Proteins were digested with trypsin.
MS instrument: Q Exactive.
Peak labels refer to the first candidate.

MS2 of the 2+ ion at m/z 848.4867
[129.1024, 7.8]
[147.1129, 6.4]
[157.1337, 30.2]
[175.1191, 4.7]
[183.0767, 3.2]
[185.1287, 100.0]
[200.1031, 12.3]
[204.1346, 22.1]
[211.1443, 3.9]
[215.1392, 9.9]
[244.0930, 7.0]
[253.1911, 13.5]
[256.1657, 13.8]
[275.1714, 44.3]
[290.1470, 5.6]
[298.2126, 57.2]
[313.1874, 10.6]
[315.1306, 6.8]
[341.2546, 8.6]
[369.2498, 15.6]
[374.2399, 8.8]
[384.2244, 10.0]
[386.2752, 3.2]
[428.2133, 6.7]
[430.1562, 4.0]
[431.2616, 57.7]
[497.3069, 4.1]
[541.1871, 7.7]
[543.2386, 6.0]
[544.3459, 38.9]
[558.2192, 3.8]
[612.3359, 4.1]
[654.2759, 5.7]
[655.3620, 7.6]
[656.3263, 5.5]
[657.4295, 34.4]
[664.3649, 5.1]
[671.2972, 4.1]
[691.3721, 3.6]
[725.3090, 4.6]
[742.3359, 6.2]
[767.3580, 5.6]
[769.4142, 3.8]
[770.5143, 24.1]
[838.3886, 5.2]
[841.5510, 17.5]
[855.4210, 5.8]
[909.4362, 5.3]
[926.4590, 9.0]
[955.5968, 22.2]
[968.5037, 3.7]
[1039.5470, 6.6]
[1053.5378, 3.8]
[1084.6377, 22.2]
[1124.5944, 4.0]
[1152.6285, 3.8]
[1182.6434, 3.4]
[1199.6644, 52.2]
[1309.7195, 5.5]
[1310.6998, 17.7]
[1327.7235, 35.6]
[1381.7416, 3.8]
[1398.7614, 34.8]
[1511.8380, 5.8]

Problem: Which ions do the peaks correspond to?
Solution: y_1 = 147.1129, y_2 = 204.1346, y_3 = 275.1714, y_4 = 374.2399, y_5 = 431.2616, y_6 = 544.3459, y_7 = 657.4295, y_8 = 770.5143, y_9 = 841.5510, y_10 = 955.5968, y_11 = 1084.6377, y_12 = 1199.6644, y_13 = 1327.7235, y_13^2 = 664.3649, y_14 = 1398.7614, y_15 = 1511.8380, b_2 = 185.1287, b_3 = 298.2126, b_4 = 369.2498, b_5 = 497.3069, b_6 = 612.3359, b_8 = 855.4210, b_9 = 926.4590, b_10 = 1039.5470, b_11 = 1152.6285, y_1-H2O = 129.1024, y_12-NH3 = 1182.6434, y_13-H2O = 1309.7195, y_13-NH3 = 1310.6998, y_13-H2O^2 = 655.3620, y_14-NH3 = 1381.7416, y_14-NH3^2 = 691.3721, b_8-NH3 = 838.3886, b_9-NH3 = 909.4362, a_2 = 157.1337, a_4 = 341.2546, internal AQ = 200.1031, internal QD = 244.0930, internal ALA = 256.1657, internal LAQ = 313.1874, internal AQD = 315.1306, internal ALAQ = 384.2244, internal LAQD = 428.2133, internal DENA = 430.1562

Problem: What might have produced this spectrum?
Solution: IALAQDENALLLGVAGK [firm]

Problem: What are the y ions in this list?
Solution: y1, y2, y3, y4, y5, y6, y7, y8, y9, y10, y11, y12, y13, y14 and y15.

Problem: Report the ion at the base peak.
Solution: The signal at m/z 185.1287 is annotated b_2: the first 2 residues (IA), charge 1+.